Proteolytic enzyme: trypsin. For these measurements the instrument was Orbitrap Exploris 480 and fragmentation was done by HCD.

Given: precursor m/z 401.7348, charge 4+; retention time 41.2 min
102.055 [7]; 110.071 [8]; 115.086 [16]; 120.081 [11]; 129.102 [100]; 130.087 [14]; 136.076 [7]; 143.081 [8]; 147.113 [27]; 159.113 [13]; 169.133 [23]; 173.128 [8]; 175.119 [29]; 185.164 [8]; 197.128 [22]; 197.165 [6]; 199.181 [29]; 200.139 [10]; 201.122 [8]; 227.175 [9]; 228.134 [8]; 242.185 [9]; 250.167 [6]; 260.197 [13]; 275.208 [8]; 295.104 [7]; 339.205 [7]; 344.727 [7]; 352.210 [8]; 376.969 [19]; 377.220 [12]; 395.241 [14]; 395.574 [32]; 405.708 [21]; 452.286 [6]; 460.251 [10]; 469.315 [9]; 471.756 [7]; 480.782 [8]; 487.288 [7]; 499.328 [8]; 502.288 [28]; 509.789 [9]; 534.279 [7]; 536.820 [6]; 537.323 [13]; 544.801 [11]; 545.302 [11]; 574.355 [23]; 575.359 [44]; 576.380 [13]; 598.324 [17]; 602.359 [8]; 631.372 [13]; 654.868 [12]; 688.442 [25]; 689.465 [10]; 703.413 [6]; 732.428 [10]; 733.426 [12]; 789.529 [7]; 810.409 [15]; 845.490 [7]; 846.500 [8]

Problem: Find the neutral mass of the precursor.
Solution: 1602.910 Da, calculated as (m/z − 1.00728) × 4.

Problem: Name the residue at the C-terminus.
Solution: Lysine, K.

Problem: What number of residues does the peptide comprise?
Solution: It contains 15 residues.

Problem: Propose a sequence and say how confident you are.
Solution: VPVLKGTVPHEQTAK
Reliability: confident, 99%
Could also be: none in contention

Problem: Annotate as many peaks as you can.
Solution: 129.102 y1-H2O; 502.288 y14³⁺; 147.113 y1; 169.133 a2; 197.128 b2; 405.708 y7²⁺; 376.969 y14⁴⁺; 598.324 y11²⁺; 810.409 y7; 130.087 y1-NH3; 654.868 y12²⁺; 377.220 y14⁴⁺+i; 200.139 y2-H2O; 201.122 y2-NH3; 110.071 imm(H); 102.055 imm(E); 534.279 y10²⁺